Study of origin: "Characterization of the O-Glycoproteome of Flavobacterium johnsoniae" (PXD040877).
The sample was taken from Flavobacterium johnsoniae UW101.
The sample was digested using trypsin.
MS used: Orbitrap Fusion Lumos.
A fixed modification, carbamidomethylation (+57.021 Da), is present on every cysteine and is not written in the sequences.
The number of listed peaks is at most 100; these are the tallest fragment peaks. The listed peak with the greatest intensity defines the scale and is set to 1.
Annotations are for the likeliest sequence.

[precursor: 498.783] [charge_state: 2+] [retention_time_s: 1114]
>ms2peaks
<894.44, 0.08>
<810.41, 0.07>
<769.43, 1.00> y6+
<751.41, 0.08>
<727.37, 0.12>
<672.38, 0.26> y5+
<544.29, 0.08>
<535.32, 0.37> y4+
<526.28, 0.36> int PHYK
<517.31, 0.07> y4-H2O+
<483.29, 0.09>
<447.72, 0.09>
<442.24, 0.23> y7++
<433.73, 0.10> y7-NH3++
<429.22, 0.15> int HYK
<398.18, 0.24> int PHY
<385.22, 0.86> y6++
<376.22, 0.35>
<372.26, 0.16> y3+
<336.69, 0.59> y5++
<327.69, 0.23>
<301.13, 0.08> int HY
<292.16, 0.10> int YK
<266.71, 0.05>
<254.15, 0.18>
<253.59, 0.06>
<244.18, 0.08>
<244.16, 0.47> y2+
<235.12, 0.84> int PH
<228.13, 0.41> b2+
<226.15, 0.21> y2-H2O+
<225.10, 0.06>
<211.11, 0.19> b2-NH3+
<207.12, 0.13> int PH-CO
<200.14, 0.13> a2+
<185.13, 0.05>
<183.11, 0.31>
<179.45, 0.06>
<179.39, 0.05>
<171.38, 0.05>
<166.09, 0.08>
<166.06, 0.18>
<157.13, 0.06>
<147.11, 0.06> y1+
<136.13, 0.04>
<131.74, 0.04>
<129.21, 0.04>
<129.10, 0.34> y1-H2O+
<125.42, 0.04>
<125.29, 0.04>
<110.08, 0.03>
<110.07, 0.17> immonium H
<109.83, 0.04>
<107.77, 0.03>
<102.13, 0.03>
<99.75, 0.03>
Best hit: INPHYKPK
How sure: 0.99
Elemental formula: C47H73N13O11 | Calculated mass: 995.5553 Da | Cleavages seen: 7 of 7 | Stretches of unproven order: none